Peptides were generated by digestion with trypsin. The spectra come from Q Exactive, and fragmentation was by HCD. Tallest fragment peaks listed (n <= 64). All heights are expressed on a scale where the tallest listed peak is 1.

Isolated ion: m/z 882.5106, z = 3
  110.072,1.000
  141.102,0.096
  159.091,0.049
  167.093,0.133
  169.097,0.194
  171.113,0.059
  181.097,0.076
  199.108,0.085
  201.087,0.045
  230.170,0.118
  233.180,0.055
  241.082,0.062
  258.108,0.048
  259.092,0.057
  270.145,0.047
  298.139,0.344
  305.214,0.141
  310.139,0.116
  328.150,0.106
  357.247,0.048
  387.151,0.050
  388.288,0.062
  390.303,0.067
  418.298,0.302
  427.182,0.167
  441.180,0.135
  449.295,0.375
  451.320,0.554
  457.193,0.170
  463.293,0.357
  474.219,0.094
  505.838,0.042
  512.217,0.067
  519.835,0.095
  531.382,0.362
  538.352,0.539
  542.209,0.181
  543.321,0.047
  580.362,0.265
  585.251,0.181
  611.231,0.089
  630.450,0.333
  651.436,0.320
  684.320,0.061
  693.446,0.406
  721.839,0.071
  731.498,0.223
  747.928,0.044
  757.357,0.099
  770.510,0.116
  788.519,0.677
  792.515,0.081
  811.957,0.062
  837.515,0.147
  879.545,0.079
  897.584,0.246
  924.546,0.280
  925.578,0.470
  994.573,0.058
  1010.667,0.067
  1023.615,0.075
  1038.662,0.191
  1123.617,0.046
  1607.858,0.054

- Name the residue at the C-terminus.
  That is lysine (K).

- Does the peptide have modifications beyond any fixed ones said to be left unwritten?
  Yes (a TMTpro tag on the N-terminus and a TMTpro tag on K18).

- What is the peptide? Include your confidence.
    [TMTpro]-LLVTGHIPTEEQVSWLSK[TMTpro]	0.99

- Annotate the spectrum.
  110.072 → imm H
159.091 → imm W
171.113 → int. PT-CO
181.097 → int. PT-H2O
199.108 → int. PT
241.082 → int. EE-H2O
258.108 → int. EQ
259.092 → int. EE
305.214 → intact tag
310.139 → int. PTE-H2O
328.150 → int. PTE
387.151 → int. EEQ
390.303 → a1
418.298 → b1
451.320 → y1
457.193 → int. PTEE
463.293 → b6++
519.835 → b7++
531.382 → b2
538.352 → y2
585.251 → int. PTEEQ
630.450 → b3
651.436 → y3
684.320 → int. PTEEQV
731.498 → b4
747.928 → b11++
770.510 → b5-H2O
788.519 → b5
811.957 → b12++
837.515 → y4
897.584 → a6
924.546 → y5
925.578 → b6
1010.667 → a7
1023.615 → y6
1038.662 → b7
1607.858 → y11